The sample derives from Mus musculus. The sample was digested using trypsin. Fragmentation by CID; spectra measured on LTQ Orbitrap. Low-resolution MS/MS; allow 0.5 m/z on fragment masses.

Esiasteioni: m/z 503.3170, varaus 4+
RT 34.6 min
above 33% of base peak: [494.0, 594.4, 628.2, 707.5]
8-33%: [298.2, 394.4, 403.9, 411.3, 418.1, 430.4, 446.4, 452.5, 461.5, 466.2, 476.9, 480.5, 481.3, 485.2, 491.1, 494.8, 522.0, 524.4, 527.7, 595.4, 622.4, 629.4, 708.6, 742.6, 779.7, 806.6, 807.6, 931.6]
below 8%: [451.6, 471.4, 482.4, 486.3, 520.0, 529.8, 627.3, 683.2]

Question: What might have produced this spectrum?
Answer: {"KPVKPPVSPKPILAQPVSK": 0.99}

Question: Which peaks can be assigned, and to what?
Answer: 430.4 = y4; 461.5 = b13^3; 466.2 = b9^2; 476.9 = y9^2; 485.2 = b14^3; 520.0 = y15^3; 529.8 = b10^2; 628.2 = y18^3; 742.6 = y7; 779.7 = y15^2